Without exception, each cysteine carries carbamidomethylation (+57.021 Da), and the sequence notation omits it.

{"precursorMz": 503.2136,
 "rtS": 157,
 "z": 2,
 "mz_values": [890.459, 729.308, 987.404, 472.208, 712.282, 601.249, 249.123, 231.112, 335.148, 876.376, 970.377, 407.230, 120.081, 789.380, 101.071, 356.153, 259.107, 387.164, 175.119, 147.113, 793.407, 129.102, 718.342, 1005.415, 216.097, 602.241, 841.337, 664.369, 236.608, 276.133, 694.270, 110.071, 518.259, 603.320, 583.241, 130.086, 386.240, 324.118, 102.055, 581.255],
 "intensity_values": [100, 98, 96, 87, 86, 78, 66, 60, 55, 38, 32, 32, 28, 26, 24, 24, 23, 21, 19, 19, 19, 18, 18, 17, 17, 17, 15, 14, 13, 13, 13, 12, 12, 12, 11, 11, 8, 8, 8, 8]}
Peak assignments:
729.308,y5
472.208,y3
712.282,y5-NH3
601.249,y4
249.123,a2
335.148,y2
876.376,y6
120.081,Imm-F
101.071,Imm-Q
356.153,y5-H2O²⁺
259.107,b2-H2O
387.164,b3-H2O
175.119,y1
1005.415,parent
276.133,internal-FQ
110.071,Imm-H
583.241,y4-H2O
102.055,a1
Best candidate: EFQEHCR
Certainty: secure
Mods: only the fixed ones
Backbone bonds with an ion: 6 of 6
Precursor neutral mass: 1004.413 Da
Order not shown by the fragments: none

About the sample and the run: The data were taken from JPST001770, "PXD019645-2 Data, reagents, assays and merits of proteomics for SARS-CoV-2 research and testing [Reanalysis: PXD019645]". The peptides result from digestion with trypsin. The spectra were recorded on Orbitrap Fusion Lumos.